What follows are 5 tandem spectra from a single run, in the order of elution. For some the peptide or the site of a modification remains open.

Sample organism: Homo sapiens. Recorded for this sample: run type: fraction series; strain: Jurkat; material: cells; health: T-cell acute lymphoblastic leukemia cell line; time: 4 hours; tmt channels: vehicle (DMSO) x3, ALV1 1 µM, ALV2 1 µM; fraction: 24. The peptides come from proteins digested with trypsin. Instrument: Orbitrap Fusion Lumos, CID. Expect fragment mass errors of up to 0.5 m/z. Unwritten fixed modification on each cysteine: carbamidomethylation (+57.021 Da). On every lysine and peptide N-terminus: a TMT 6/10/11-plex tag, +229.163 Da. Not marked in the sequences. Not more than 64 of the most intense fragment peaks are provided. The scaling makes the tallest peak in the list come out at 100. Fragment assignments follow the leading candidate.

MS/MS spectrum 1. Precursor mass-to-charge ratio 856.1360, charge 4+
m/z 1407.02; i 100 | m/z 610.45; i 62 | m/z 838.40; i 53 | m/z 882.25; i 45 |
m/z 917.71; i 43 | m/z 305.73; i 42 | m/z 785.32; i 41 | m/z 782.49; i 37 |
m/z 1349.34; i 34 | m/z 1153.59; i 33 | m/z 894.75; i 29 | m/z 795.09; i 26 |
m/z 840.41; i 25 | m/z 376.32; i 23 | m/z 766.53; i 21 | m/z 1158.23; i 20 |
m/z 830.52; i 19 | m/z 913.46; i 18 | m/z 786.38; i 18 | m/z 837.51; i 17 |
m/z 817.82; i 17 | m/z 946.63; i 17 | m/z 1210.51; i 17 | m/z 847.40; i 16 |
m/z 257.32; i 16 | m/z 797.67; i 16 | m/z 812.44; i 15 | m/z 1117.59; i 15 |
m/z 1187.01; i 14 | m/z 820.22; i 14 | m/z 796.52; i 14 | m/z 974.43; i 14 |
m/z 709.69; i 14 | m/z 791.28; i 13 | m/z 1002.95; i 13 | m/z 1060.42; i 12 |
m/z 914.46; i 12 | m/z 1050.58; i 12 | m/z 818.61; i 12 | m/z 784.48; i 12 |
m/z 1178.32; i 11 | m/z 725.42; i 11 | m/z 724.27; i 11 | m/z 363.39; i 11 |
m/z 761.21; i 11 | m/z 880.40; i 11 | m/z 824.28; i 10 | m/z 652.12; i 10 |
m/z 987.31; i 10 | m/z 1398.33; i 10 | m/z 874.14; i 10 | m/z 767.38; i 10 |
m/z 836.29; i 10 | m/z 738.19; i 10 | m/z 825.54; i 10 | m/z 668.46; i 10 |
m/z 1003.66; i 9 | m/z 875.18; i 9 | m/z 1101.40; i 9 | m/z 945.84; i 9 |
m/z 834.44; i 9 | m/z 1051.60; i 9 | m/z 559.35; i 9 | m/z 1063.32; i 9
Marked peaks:
376.32 y1+ +K
257.32 y2++ +H
610.45 y3+ +P
305.73 y3++
725.42 y4+ +D
363.39 y4++
840.41 y5+ +D
1117.59 y7+ +NY
559.35 y7++
795.09 y14++
830.52 y15++ +A
894.75 y17++ +GA
987.31 y20++ +GGA
1158.23 y26++
1187.01 y27++ +G
785.32 b6+
913.46 b7+ +Q
1050.58 b8+ +H
668.46 b13++
782.49 b17++
817.82 b18++ +A
882.25 b20++ +GA
917.71 b21++ +A
945.84 b22++ +G
974.43 b23++ +G
1002.95 b24++ +G
1210.51 b29++
1349.34 b31++ +YD
1407.02 b32++ +D
766.53 y13++ or y26-H2O+++
837.51 b19-H2O++ or y28+++
786.38 b6+ 13C
914.46 b7+ 13C
1051.60 b8+ 13C
Best candidate: TD(-18.01)NAGDQHGGGGGGGGGAGAAGGGGGGENYDDPHK
Confidence: 35%
Lower-ranked matches: TDNAGD(-18.01)QHGGGGGGGGGAGAAGGGGGGENYDDPHK [35%]; T(-18.01)DNAGDQHGGGGGGGGGAGAAGGGGGGENYDDPHK [10%]; none of these [20%]

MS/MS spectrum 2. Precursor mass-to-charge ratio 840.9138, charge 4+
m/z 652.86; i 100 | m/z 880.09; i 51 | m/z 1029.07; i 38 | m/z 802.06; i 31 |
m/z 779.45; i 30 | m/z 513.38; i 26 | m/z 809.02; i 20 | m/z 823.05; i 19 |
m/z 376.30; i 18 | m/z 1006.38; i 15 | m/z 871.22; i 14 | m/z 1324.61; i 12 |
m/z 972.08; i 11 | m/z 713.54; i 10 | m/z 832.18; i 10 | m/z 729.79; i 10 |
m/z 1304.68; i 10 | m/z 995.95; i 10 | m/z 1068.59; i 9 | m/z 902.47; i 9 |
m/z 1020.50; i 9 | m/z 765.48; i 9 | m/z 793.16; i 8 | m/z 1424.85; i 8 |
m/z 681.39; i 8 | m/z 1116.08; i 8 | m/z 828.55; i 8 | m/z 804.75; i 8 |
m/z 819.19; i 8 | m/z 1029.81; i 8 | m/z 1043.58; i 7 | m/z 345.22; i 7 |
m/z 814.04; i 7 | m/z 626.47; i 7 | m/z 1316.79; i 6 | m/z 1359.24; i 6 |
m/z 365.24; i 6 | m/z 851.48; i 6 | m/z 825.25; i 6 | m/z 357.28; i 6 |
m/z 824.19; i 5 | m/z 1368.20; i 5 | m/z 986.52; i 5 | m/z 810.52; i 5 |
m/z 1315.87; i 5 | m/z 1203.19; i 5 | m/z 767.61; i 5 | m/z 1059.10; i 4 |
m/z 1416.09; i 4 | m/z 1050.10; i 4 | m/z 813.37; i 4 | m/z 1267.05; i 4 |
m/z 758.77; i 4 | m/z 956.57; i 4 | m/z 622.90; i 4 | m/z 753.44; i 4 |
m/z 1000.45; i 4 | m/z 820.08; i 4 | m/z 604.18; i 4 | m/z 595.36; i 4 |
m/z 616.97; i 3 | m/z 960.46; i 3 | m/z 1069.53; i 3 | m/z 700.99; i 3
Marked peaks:
376.30 y1+ +K
513.38 y2+ +H
626.47 y3+ +L
713.54 y4+ +S
357.28 y4++
828.55 y5+ +D
622.90 y9++
753.44 y12++ +SSS
802.06 y13++ +P
902.47 y15++ +SN
1029.07 y18++ +GPV
1316.79 y24++
345.22 b1+ +D
365.24 b4++ +IRN(+0.98)
595.36 b9++
1304.68 b10+ +D
652.86 b10++
681.39 b11++ +G
729.79 b12++ +P
779.45 b13++ +V
823.05 b14++ +S
880.09 b15++ +N
972.08 b17++ +PS
1059.10 b19++ +SS
1116.08 b20++ +N
1203.19 b22++ +SS
1267.05 b23++ +Q
1324.61 b24++ +D
1368.20 b25++ +S
1424.85 b26++ +L
995.95 b27+++ +H
810.52 y5-H2O+
814.04 b14-H2O++
871.22 b15-H2O++
1050.10 b19-H2O++
1359.24 b25-H2O++
1006.38 y27+++ or b18-H2O++
1020.50 y18-NH3++ or y18-H2O++
Best candidate: DIRN(+0.98)STGSQDGPVSNPSSSNSSQDSLHK
Confidence: 45%
Lower-ranked matches: DIRNSTGSQ(+0.98)DGPVSNPSSSNSSQDSLHK [40%]

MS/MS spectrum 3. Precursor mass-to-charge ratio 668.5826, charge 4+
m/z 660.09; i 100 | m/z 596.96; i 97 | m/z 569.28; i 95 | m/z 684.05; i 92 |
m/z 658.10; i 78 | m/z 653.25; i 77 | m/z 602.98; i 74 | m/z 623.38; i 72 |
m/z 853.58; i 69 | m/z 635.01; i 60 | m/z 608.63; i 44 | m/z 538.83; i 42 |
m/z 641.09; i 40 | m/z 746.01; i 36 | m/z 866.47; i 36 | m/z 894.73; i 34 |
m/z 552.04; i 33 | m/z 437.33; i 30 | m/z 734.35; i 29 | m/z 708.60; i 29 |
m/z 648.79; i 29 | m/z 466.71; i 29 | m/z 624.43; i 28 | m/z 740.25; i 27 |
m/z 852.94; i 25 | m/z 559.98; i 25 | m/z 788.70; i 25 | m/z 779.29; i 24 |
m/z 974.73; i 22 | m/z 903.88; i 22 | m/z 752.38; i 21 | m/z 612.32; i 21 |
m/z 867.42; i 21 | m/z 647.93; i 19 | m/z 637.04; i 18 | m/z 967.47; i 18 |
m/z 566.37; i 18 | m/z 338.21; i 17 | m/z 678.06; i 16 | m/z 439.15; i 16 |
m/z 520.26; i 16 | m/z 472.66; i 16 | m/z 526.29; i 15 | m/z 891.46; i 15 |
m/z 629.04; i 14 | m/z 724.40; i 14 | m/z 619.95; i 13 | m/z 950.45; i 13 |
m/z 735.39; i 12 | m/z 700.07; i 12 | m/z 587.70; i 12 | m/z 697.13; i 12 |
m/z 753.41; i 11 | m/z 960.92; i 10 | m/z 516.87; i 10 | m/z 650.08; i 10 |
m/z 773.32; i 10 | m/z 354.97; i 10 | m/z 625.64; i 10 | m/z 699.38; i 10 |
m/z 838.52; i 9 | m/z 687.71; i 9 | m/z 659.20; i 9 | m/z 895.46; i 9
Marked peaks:
338.21 y2+ +YR
437.33 y3+ +V
566.37 y4+ +E
623.38 y5+ +G
752.38 y6+ +T(+27.99)
866.47 y7+ +N
967.47 y8+ +T
629.04 y10++ +CE
354.97 b4++
552.04 b8++
608.63 b9++ +I
658.10 b10++ +V
788.70 b12++ +TC
852.94 b13++ +E
569.28 b13+++
602.98 b14+++ +T
641.09 b15+++ +N
684.05 b16+++ +T(+27.99)
746.01 b18+++ +GE
950.45 y8-NH3+
708.60 b11++ or b4+
624.43 y5+ 13C
753.41 y6+ 13C
867.42 y7+ 13C
Best candidate: VLHEAEGHIVTCETNT(+27.99)GEVYR
Confidence: 85%
Lower-ranked matches: none of these [15%]
Modified residues: formylation on T16
Matched intensity: 46%

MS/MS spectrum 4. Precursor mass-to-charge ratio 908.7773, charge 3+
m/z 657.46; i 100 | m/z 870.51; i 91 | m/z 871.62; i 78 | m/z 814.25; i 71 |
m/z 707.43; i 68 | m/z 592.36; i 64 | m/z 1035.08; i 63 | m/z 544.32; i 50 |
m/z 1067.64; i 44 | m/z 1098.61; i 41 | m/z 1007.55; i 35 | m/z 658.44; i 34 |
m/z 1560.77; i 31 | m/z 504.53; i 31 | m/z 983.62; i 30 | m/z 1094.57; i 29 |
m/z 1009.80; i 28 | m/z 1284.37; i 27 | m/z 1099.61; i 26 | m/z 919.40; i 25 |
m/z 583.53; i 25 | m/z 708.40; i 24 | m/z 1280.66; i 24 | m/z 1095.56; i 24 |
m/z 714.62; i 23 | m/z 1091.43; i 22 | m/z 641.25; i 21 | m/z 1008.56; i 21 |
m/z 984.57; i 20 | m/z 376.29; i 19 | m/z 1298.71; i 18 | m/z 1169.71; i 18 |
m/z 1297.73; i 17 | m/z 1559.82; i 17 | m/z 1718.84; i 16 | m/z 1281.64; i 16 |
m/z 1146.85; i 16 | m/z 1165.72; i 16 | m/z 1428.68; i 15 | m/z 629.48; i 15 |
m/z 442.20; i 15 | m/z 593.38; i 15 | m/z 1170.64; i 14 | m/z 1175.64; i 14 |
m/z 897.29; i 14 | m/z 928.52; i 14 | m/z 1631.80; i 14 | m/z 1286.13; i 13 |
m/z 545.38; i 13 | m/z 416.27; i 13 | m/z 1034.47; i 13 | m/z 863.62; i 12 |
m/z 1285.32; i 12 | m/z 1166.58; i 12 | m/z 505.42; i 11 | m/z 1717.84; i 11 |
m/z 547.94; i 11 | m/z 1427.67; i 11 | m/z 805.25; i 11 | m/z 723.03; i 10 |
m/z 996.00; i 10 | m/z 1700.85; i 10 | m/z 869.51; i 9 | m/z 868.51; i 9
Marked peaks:
376.29 y1+ +K
592.36 y3+ +SE
707.43 y4+ +D
870.51 y5+ +Y
1007.55 y6+ +H
504.53 y6++
1094.57 y7+ +S
547.94 y7++
1165.72 y8+ +A
583.53 y8++
1280.66 y9+ +D
1427.67 y10+ +F
714.62 y10++
814.25 y12++ +AQ
1034.47 y16++
1091.43 y17++ +L
416.27 b2+ +SV
544.32 b3+ +Q
657.46 b4+ +L
868.51 b6+ +PN
983.62 b7+ +D
1098.61 b8+ +D
1169.71 b9+ +A
1297.73 b10+ +Q
723.03 b11++ +F
1559.82 b12+ +D
1717.84 b14+ +AS
1009.80 b16++ +HY
1700.85 b14-NH3+
629.48 a4+
545.38 b3+ 13C
593.38 y3+ 13C
658.44 b4+ 13C
708.40 y4+ 13C
984.57 b7+ 13C
1008.56 y6+ 13C
1095.56 y7+ 13C
1099.61 b8+ 13C
1166.58 y8+ 13C
1170.64 b9+ 13C
1281.64 y9+ 13C
Best candidate: SVQLPNDDAQFDASHYDSEK
Confidence: 99%
Modified residues: only the fixed ones
Matched intensity: 69%

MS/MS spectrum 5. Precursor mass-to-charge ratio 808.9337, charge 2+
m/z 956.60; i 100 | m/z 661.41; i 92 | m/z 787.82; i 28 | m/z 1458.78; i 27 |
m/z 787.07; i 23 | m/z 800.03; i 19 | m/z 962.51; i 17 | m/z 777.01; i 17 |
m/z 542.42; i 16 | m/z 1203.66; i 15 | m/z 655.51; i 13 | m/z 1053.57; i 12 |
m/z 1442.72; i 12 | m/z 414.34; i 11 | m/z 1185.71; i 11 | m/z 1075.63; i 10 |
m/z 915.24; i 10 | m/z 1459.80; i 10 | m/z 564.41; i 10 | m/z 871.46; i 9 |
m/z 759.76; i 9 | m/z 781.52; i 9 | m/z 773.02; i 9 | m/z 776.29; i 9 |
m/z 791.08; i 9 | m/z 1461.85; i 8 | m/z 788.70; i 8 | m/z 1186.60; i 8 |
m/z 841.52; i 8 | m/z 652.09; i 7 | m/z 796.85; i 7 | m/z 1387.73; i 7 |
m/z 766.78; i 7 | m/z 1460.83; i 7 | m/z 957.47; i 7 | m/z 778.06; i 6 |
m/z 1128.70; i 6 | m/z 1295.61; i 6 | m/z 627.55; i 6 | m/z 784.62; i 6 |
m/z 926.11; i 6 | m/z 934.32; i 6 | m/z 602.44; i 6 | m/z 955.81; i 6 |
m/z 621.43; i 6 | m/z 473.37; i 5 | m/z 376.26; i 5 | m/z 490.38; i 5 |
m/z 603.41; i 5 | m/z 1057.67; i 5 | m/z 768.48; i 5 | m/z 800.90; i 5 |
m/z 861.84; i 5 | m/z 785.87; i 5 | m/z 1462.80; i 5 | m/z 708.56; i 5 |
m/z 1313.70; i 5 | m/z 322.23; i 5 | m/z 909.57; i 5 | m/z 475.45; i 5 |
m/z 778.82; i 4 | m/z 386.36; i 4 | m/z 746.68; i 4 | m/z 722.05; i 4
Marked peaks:
661.41 y6+
776.29 y7+ +D
962.51 y8+ +W
1075.63 y9+ +L
1203.66 y10+ +Q
602.44 y10++
414.34 b2+ +AL
542.42 b3+ +Q
655.51 b4+ +L
841.52 b5+ +W
956.60 b6+ +D
1128.70 b8+ +TA
1185.71 b9+ +G
1313.70 b10+ +Q
1442.72 b11+ +E
322.23 y6-H2O++
386.36 a2+
627.55 a4+
800.03 precursor-H2O++
957.47 b6+ 13C
Best candidate: ALQLWDTAGQER
Confidence: 99%
Modified residues: only the fixed ones
Matched intensity: 51%